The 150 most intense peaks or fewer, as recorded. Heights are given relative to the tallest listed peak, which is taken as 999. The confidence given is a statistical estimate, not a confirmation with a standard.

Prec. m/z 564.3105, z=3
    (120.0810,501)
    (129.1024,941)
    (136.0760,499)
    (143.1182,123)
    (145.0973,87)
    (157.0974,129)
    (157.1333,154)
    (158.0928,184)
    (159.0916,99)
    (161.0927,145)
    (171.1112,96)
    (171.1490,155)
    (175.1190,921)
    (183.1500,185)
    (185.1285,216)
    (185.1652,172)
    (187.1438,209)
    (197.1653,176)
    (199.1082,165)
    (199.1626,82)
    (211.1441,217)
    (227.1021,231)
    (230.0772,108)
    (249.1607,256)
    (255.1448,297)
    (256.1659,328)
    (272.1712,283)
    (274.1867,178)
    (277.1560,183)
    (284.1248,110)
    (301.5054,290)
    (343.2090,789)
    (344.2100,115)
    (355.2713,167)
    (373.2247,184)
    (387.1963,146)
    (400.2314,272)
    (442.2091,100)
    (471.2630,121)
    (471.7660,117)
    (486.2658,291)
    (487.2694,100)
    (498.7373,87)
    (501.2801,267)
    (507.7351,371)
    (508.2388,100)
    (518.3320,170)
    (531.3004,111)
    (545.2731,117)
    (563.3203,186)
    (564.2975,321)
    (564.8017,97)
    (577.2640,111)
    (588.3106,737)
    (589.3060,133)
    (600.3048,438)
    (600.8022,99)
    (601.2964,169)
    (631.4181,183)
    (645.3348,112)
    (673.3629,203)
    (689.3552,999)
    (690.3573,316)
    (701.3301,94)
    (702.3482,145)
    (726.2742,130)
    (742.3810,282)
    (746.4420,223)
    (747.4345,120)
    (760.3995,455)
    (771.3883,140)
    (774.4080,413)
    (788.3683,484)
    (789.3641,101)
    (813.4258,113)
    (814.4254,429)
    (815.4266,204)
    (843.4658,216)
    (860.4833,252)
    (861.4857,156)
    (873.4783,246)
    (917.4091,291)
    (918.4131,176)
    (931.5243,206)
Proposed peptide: KLIYLDNAATSQTPR (0.99)
Modified residues: none
Calculated monoisotopic mass: 1689.9050 Da
Explained intensity: 35%
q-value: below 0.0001
Measured neutral mass: 1689.910 Da
Order not fixed by the main ion series: K1-I3
Fragment assignments: 136.0760 -> immonium Y, 158.0928 -> y1-NH3+, 175.1190 -> y1+, 255.1448 -> y2-NH3+, 272.1712 -> y2+, 355.2713 -> b3+, 373.2247 -> y3+, 501.2801 -> y4+, 518.3320 -> b4+, 588.3106 -> y5+, 631.4181 -> b5+, 689.3552 -> y6+, 690.3573 -> y6+ iso1, 742.3810 -> y7-H2O+, 746.4420 -> b6+, 760.3995 -> y7+, 813.4258 -> y8-H2O+, 843.4658 -> b7-NH3+, 860.4833 -> b7+, 861.4857 -> b7+ iso1, 931.5243 -> b8+
Likely also present: THGEDGEFITDVPDR/3 at m/z 563.26, with 387.1963 -> y3+, 486.2658 -> y4+, 601.2964 -> y5+, 726.2742 -> b7+, 815.4266 -> y7+

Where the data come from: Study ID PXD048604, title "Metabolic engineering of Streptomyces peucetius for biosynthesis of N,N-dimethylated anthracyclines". The biological material was derived from Streptomyces peucetius subsp. caesius. Digestion was done with trypsin. Setup: Q Exactive HF, HCD.